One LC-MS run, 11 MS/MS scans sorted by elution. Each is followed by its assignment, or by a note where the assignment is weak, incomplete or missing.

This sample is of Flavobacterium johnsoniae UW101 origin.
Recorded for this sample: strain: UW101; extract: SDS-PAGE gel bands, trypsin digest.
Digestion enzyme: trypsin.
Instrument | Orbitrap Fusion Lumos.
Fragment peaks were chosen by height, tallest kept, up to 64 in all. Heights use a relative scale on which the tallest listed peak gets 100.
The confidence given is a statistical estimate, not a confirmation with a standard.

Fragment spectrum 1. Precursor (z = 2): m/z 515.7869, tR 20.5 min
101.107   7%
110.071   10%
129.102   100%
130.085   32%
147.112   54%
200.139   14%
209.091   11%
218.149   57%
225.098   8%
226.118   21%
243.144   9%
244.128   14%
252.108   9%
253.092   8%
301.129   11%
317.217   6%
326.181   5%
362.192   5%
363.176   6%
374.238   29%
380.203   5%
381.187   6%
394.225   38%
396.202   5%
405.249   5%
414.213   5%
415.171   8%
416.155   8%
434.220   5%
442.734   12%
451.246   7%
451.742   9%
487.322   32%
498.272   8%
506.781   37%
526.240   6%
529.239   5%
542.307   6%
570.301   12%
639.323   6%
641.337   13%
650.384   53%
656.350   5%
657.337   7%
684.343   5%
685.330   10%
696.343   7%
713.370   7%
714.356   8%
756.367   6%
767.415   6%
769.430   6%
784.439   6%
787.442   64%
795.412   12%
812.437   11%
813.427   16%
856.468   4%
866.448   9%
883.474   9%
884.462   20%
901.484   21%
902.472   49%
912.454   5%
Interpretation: KN[+0.9840]HYIGVAK 0.95
Share of listed intensity explained: 80%
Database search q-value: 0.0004
Precursor neutral mass: 1029.559 Da
Fragment annotation: a_1 101.107, immonium H 110.071, y_1-H2O 129.102, y_1-NH3 130.085, y_1 147.112, y_2-H2O 200.139, y_2 218.149, int N[+0.9840]H-CO 225.098, b_2-H2O 226.118, b_2 244.128, int N[+0.9840]H 253.092, int HY 301.129, y_3 317.217, b_3-H2O 363.176, y_4 374.238, b_3 381.187, y_7^2+ 394.225, int HYI 414.213, int N[+0.9840]HY 416.155, b_8-NH3^2+ 434.220, b_8^2+ 442.734, y_8^2+ 451.742, y_5 487.322, precursor-H2O^2+ 506.781, b_4-H2O 526.240, int N[+0.9840]HYI 529.239, b_5-H2O 639.323, y_6 650.384, b_5 657.337, b_6-H2O 696.343, b_6 714.356, y_7 787.442, b_7-H2O 795.412, b_7 813.427, a_8 856.468, b_8-H2O 866.448, b_8 884.462, y_8 902.472

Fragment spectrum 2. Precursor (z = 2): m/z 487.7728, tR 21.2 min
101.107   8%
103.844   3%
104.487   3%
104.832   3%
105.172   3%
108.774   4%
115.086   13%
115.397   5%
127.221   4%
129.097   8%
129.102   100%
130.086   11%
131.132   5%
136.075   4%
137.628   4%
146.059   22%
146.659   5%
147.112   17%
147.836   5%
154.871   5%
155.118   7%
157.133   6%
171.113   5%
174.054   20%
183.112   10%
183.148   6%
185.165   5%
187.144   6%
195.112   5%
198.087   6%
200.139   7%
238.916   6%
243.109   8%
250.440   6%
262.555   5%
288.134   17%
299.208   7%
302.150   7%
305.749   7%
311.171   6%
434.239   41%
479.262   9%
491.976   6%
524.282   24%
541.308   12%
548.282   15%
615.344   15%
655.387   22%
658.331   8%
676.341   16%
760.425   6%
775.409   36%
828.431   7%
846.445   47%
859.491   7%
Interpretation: KAVQNPW[+3.9949]K 0.90
Share of listed intensity explained: 62%
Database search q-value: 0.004
Precursor neutral mass: 973.531 Da
Fragment annotation: a_1 101.107, y_1-H2O 129.102, y_1-NH3 130.086, y_1 147.112, int AV 171.113, b_2-NH3 183.112, b_2 200.139, int QN 243.109, int PW[+3.9949] 288.134, b_3 299.208, b_6-NH3^2+ 311.171, y_3 434.239, precursor-NH3^2+ 479.262, b_5-NH3 524.282, b_5 541.308, y_4 548.282, y_5 676.341, y_6 775.409, b_7 828.431, y_7 846.445

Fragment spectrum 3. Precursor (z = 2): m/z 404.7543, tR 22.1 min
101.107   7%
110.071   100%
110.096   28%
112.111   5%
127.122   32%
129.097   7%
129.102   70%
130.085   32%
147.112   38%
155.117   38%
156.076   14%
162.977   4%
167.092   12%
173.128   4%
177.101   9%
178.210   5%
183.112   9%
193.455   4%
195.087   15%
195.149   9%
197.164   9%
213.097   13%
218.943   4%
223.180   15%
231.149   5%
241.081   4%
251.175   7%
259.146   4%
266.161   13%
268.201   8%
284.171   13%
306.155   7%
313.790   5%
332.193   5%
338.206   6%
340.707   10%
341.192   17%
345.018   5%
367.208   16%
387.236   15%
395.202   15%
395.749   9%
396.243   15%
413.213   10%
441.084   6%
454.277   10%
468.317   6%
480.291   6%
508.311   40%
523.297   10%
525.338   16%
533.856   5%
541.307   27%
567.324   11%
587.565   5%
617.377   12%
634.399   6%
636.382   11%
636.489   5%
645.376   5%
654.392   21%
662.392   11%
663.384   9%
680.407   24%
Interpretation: [+26.0157]-KLSLGHK 0.90
Share of listed intensity explained: 66%
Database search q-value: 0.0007
Precursor neutral mass: 807.494 Da
Fragment annotation: immonium K 101.107, immonium H 110.071, a_1 127.122, y_1-H2O 129.102, y_1-NH3 130.085, y_1 147.112, b_1 155.117, int GH-CO 167.092, int GH 195.087, b_2-NH3 251.175, y_2-H2O 266.161, b_2 268.201, y_2 284.171, b_3-NH3 338.206, y_3 341.192, int SLGH 395.202, precursor-H2O^2+ 395.749, precursor-NH3^2+ 396.243, y_4 454.277, b_4 468.317, b_5-NH3 508.311, y_5-H2O 523.297, b_5 525.338, y_5 541.307, a_6 634.399, y_6-H2O 636.382, b_6-NH3 645.376, y_6 654.392, b_6 662.392

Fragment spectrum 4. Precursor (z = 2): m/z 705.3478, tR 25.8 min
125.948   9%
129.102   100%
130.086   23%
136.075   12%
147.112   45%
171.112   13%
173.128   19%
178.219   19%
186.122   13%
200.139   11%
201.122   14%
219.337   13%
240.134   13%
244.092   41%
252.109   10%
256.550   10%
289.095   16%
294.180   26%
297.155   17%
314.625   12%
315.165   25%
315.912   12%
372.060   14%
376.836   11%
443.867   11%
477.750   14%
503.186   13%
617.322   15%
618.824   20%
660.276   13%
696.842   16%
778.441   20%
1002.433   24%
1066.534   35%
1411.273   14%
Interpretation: GDAVC[+57.0215]QKQDIFK isolated at M+1 0.99
Share of listed intensity explained: 50%
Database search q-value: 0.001
Precursor neutral mass: 1408.681 Da (M+1 peak)
Fragment annotation: y_1-H2O 129.102, y_1-NH3 130.086, y_1 147.112, b_3 244.092, y_2 294.180, b_5 503.186, y_10^2+ 618.824, y_6 778.441, b_9 1002.433, y_8 1066.534

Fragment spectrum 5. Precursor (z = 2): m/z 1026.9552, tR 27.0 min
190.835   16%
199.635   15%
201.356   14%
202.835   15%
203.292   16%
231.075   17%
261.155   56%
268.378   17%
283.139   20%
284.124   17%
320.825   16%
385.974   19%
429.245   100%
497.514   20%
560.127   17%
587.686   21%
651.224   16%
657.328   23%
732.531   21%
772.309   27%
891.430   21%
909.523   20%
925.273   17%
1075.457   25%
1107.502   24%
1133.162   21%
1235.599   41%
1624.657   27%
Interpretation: DSGQDDSLKESSFNNPANK 0.90
Share of listed intensity explained: 50%
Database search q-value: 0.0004
Precursor neutral mass: 2051.896 Da
Fragment annotation: y_2 261.155, int NPA 283.139, y_4 429.245, y_6 657.328, y_8 891.430, b_10 1075.457, y_10 1107.502, y_11 1235.599, b_15 1624.657

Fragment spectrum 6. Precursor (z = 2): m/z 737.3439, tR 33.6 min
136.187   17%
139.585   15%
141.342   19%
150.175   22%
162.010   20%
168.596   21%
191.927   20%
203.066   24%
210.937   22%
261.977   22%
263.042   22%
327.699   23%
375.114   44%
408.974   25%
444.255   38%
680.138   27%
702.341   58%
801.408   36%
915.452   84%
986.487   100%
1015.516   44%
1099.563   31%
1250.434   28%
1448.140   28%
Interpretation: SDGDLANVE[+14.0157]DAPTR 0.80 or SDGDLANVED[+14.0157]APTR 0.10
These differ only in where the modification sits.
Precursor neutral mass: 1472.673 Da
Fragment annotation for the first candidate: b_2 203.066, b_4 375.114, y_4 444.255, y_6 702.341, y_7 801.408, y_8 915.452, y_9 986.487, y_10 1099.563

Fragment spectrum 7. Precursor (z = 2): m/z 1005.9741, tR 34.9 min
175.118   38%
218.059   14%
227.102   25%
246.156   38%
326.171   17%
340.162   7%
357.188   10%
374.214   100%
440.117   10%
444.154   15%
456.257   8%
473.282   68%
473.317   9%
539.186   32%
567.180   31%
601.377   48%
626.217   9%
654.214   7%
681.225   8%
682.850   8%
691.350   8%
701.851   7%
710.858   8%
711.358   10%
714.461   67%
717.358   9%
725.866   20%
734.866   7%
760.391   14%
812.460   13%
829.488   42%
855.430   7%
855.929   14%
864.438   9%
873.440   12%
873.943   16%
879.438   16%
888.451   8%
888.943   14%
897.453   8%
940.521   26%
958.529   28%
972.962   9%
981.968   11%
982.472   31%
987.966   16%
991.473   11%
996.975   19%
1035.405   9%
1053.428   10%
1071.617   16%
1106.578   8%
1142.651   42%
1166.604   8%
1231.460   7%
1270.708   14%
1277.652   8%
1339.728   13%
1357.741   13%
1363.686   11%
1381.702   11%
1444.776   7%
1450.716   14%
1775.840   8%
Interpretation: GC[+57.0215]PEVSSQALEDLKVQAR plus an aluminium ion in place of three protons (+23.958 Da), site not determined 0.90
Precursor neutral mass: 2009.934 Da
Fragment annotation: y_1 175.118, b_2 218.059, y_2 246.156, y_3-NH3 357.188, y_3 374.214, y_4-NH3 456.257, y_4 473.282, a_5 539.186, b_5 567.180, y_5 601.377, a_6 626.217, b_6 654.214, y_6 714.461, y_7-NH3 812.460, y_7 829.488, y_16-H2O^2+ 888.451, y_16-NH3^2+ 888.943, y_16^2+ 897.453, y_8-H2O 940.521, y_8 958.529, precursor-H2O^2+ 996.975, b_10-H2O 1035.405, b_10 1053.428, y_9 1071.617, y_10 1142.651, y_11 1270.708, y_12-H2O 1339.728, y_12 1357.741, y_13 1444.776

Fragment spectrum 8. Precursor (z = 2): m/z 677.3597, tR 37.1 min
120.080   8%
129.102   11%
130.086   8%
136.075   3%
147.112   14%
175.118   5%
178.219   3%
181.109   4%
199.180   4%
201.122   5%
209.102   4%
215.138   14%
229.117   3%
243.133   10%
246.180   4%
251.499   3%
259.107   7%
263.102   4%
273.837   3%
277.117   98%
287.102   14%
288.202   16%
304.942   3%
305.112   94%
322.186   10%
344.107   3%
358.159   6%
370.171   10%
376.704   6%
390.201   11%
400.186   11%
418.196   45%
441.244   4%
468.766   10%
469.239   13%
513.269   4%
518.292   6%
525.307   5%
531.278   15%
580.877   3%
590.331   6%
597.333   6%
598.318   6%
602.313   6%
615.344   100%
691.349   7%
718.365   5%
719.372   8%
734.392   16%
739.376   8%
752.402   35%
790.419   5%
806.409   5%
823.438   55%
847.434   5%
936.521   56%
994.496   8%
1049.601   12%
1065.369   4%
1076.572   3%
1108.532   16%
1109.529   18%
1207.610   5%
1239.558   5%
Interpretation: [+42.0106]-DFIIAHPSANVK 0.60 or none of these 0.40
Precursor neutral mass: 1352.705 Da
Fragment annotation: immonium F 120.080, y_1-H2O 129.102, y_1-NH3 130.086, y_1 147.112, int AH-CO 181.109, int AH 209.102, y_2 246.180, a_2 277.117, b_2-H2O 287.102, b_2 305.112, int IAH 322.186, int PSAN 370.171, y_7^2+ 376.704, a_3 390.201, b_3-H2O 400.186, b_3 418.196, y_9^2+ 468.766, int PSANV 469.239, b_4-H2O 513.269, y_5 518.292, y_10^2+ 525.307, b_4 531.278, y_11-NH3^2+ 590.331, y_6-H2O 597.333, y_6-NH3 598.318, b_5 602.313, y_6 615.344, y_7-H2O 734.392, b_6 739.376, y_7 752.402, y_8-NH3 806.409, y_8 823.438, y_9 936.521, b_9 994.496, y_10 1049.601, b_10 1108.532, b_10 isotope 1109.529, b_11 1207.610

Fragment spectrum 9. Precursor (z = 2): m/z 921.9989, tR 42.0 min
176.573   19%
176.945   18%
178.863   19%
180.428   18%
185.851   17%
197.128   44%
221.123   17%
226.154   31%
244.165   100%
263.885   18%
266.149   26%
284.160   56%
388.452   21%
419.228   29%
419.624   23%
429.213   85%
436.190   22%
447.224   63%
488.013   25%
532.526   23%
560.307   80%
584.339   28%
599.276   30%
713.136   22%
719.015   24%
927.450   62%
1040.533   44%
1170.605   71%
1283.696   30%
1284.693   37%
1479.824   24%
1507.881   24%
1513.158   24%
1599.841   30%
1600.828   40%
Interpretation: [+26.0157]-VASYILSLQGSNPKDPK 0.40 or none of these 0.60
Precursor neutral mass: 1841.983 Da
Fragment annotation: b_2 197.128, y_2-H2O 226.154, y_2 244.165, b_3-H2O 266.149, b_3 284.160, a_4 419.228, b_4-H2O 429.213, b_4 447.224, b_5 560.307, y_5 584.339, y_11 1170.605, y_12 1283.696, y_12 isotope 1284.693, b_15 1599.841

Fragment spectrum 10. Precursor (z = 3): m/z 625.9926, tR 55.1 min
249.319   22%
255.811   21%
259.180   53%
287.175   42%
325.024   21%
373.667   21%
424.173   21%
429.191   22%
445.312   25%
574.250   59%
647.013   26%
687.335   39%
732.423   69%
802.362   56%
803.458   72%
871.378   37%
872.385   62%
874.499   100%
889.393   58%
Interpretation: [+26.0157]-IFGDDLDSLAATADKLGK 0.85 or none of these 0.15
Share of listed intensity explained: 74%
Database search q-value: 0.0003
Precursor neutral mass: 1874.956 Da
Fragment annotation: a_2 259.180, b_2 287.175, y_4 445.312, b_5 574.250, b_6 687.335, y_7 732.423, b_7 802.362, y_8 803.458, b_8-H2O 871.378, y_9 874.499, b_8 889.393

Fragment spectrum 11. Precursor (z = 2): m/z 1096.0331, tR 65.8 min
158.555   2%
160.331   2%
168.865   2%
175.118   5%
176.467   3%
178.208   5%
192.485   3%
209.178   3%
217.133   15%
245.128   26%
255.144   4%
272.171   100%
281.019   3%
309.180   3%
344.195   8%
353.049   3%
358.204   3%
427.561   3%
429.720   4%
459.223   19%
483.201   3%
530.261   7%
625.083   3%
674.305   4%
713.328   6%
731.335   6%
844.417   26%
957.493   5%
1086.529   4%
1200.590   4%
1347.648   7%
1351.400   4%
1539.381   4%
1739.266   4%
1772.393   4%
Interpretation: [+26.0157]-FAVDASNLFNEIGLTEGDPR 0.90
Share of listed intensity explained: 80%
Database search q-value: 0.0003
Precursor neutral mass: 2190.052 Da
Fragment annotation: y_1 175.118, a_2 217.133, b_2 245.128, y_2-NH3 255.144, y_2 272.171, b_3 344.195, b_4 459.223, b_5 530.261, y_6 674.305, b_7-H2O 713.328, b_7 731.335, b_8 844.417, y_9 957.493, y_10 1086.529, y_11 1200.590, b_12 1347.648